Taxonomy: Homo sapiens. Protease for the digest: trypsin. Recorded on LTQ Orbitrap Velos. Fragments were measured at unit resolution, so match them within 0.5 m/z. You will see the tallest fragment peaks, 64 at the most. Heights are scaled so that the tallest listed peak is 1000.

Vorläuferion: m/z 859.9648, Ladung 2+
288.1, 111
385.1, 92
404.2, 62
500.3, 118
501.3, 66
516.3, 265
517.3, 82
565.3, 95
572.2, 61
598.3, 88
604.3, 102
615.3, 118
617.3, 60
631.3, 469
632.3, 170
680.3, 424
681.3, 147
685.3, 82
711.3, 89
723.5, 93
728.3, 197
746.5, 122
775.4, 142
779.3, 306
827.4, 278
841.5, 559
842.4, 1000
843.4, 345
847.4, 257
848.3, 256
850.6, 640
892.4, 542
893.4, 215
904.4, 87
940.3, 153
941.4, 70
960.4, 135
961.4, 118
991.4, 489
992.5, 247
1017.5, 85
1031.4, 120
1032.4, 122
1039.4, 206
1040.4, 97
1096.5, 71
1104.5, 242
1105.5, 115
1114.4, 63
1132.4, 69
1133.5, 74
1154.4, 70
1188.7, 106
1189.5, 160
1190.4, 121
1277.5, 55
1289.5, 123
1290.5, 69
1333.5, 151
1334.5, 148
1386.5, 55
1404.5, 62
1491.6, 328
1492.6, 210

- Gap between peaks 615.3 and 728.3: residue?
  Difference 113.0, in line with leucine or isoleucine (L/I) (residue mass 113.1).

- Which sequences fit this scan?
  * VQSDGQIVLVDDWIK(+4), 0.99

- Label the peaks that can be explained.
  565.3 -> y4 | 680.3 -> y5 | 779.3 -> y6 | 892.4 -> y7 | 991.4 -> y8 | 1104.5 -> y9 | 617.3 -> y10²⁺ | 1289.5 -> y11 | 1404.5 -> y12 | 1491.6 -> y13 | 746.5 -> y13²⁺ | 615.3 -> b6 | 728.3 -> b7 | 827.4 -> b8 | 940.3 -> b9 | 1039.4 -> b10 | 1154.4 -> b11 | 598.3 -> b6-NH3 | 711.3 -> b7-NH3 | 850.6 -> prec-H2O²⁺ | 681.3 -> y5 13C | 893.4 -> y7 13C | 941.4 -> b9 13C | 992.5 -> y8 13C | 1040.4 -> b10 13C | 1105.5 -> y9 13C | 1290.5 -> y11 13C | 1492.6 -> y13 13C

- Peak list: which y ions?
  y4, y5, y6, y7, y8, y9, y10, y11, y12 and y13.

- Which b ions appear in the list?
  b6, b7, b8, b9, b10 and b11.